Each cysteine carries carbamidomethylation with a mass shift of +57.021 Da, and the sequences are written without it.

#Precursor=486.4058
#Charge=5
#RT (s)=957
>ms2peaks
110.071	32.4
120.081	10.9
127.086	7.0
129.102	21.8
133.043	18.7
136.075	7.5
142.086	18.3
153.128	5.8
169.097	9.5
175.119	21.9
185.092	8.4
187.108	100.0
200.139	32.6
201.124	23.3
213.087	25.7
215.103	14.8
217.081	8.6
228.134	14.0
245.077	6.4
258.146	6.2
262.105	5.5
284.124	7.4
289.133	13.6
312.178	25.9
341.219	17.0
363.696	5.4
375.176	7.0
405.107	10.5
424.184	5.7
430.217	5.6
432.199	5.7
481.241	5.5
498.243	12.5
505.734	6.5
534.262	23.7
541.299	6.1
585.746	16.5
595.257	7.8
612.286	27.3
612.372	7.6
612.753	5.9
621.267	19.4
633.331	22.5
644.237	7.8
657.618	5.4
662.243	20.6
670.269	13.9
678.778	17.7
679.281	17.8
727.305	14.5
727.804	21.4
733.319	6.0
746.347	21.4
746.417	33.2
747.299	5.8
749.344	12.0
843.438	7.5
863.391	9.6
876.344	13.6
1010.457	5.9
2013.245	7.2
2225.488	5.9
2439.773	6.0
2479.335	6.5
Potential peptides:
1) DVDECKEVPDACFNHNGEHR - 99%
Modifications: only the fixed ones | Monoisotopic mass: 2426.9968 Da | Mass error: -1.7 ppm | Explained intensity: 60% | Backbone bonds with an ion: 14 of 19 | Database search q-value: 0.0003 | Protein's organism: Homo sapiens | Observed mass: 2426.993 Da | Residues whose order the peaks leave open: D1-V2, D3-K6, G17-E18
Peaks accounted for: 187.11 = a2; 110.07 = imm. H; 612.29 = y5; 312.18 = y2; 213.09 = PD internal; 175.12 = y1; 727.80 = y12^2+ iso1; 621.27 = y10^2+; 133.04 = imm. C(cam); 679.28 = y11^2+ iso1; 678.78 = y11^2+; 585.75 = y9^2+; 215.10 = b2; 727.31 = y12^2+; 670.27 = y11-17^2+; 876.34 = b7; 289.13 = CK internal; 498.24 = y4; 749.34 = y6; 120.08 = imm. F; 405.11 = DEC internal; 863.39 = y7; 217.08 = DE-28 internal; 185.09 = PD-28 internal; 595.26 = y5-17; 284.12 = PDA internal; 375.18 = y6^2+; 505.73 = y8^2+; 245.08 = DE internal; 258.15 = KE internal; 1010.46 = y8; 612.75 = y10-17^2+; 747.30 = b6; 432.20 = y7^2+

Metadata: The peptides result from digestion with trypsin. What were the spectra measured on? Q Exactive.